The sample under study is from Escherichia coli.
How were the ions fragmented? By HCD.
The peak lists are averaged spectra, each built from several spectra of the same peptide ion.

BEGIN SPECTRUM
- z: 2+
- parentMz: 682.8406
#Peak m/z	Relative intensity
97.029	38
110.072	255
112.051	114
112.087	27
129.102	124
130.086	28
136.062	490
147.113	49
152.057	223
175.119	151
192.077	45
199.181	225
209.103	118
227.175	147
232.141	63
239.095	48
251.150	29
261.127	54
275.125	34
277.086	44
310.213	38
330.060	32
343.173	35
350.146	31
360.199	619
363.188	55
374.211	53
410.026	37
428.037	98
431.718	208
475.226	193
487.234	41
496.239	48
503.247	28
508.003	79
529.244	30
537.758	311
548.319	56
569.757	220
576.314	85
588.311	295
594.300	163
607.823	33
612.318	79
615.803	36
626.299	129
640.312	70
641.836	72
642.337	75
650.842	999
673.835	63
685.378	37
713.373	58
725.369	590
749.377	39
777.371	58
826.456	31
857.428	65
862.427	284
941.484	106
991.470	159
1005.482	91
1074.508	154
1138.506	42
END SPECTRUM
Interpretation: LLM(+15.99)EHHLDQGR - almost certain
Chemical formula: C57H93N19O18S
Theoretical neutral mass: 1363.6667 Da
Matched intensity: 76%
Cleavages seen: 10 of 10
Ion assignments: {"650.842": "parent-CH4SO++", "360.199": "y3", "725.369": "y6", "537.758": "y9-CH4SO++", "588.311": "y5", "862.427": "y7", "110.072": "H immonium", "199.181": "a2", "569.757": "y9++", "431.718": "y7++", "475.226": "y4", "594.300": "y10-CH4SO++", "991.470": "y8", "1074.508": "y9-CH4SO", "175.119": "y1", "227.175": "b2", "626.299": "y10++", "941.484": "b8-CH4SO", "1005.482": "b8", "576.314": "b5-CH4SO", "612.318": "a5", "640.312": "b5", "232.141": "y2", "673.835": "parent-H2O++", "777.371": "b6", "713.373": "b6-CH4SO", "363.188": "y6++", "261.127": "int(LM(+15.99))", "374.211": "b3", "496.239": "y8++", "277.086": "int(M(+15.99)E)", "1138.506": "y9", "487.234": "y8-H2O++", "749.377": "a6", "310.213": "b3-CH4SO", "343.173": "y3-NH3", "275.125": "int(HH)", "826.456": "b7-CH4SO", "251.150": "int(HL)", "112.087": "R-NH3 immonium"}